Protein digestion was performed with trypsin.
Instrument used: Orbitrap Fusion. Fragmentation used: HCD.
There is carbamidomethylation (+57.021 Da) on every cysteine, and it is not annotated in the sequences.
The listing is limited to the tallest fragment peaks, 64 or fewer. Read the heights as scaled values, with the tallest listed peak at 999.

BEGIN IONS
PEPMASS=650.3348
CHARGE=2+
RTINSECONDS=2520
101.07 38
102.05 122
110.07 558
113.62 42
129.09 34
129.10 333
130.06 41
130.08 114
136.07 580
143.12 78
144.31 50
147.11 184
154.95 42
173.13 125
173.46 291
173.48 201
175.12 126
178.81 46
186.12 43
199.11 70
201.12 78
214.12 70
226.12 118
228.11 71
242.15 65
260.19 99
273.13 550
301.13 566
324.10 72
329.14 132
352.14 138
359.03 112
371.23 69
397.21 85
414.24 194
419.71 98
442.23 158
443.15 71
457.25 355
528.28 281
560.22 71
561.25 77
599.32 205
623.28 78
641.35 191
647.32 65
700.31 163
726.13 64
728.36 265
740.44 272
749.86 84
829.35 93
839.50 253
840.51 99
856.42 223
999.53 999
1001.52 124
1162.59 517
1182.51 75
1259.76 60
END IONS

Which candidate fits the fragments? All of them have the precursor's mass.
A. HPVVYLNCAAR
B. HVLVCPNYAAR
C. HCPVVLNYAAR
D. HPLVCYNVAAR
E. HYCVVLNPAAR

Option E: HYCVVLNPAAR. A count of matched b and y ions gives 2 for A, 2 for B, 2 for C, 2 for D and 8 for E.

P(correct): 99%
Fragment annotation:
immonium H 110.07
immonium Y 136.07
y1 175.12
a2 273.13
b2 301.13
YC internal 324.10
b3-18 443.15
y5 528.28
b4 560.22
y7 740.44
y8 839.50
y9 999.53
y10 1162.59
Further peaks fit a co-eluting peptide: GGVDLQEAAPQGR (2+, m/z 649.33): b3 214.12, b4 329.14, b5 442.23, y4 457.25, y6 599.32, y7 728.36, y8 856.42